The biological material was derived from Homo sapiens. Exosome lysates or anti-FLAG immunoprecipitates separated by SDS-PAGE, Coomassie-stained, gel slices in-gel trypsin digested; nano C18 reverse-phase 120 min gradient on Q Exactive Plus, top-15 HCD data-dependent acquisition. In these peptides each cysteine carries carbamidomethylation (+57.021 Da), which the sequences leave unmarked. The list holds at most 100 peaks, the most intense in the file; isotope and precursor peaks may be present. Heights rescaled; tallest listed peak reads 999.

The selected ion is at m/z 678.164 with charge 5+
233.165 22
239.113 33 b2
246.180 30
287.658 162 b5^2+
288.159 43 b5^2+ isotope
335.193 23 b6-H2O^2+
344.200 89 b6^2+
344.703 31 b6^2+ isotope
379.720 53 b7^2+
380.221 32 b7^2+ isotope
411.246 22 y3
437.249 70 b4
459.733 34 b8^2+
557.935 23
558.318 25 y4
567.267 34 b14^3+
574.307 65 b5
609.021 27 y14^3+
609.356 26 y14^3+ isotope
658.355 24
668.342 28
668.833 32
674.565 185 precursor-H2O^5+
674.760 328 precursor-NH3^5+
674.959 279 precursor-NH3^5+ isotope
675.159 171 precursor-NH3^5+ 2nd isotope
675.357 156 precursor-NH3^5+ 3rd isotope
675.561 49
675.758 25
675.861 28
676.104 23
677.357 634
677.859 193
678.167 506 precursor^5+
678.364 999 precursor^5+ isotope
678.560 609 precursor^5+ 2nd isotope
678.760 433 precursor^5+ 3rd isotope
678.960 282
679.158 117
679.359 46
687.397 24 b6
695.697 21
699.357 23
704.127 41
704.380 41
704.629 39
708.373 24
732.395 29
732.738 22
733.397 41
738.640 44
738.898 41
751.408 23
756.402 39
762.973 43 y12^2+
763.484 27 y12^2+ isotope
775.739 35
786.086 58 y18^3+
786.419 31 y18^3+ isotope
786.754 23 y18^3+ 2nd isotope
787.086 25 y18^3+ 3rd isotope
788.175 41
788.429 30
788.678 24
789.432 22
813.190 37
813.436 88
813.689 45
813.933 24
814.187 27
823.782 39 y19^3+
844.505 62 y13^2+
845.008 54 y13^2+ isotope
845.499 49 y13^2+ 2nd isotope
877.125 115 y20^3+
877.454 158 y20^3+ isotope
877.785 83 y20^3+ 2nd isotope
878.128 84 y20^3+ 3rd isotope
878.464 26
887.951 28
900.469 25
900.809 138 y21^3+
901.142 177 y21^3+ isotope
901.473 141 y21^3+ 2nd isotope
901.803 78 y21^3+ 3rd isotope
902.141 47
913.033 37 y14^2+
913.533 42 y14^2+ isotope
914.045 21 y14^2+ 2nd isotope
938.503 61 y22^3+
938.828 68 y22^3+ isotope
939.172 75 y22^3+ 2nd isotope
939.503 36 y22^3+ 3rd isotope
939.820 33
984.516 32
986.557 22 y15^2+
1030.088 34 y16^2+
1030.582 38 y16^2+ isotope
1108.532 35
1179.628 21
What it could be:
  HTVVHLACICHSFHYIKRLLETLFVHR (prob. 99%)
Observed mass: 3385.784 Da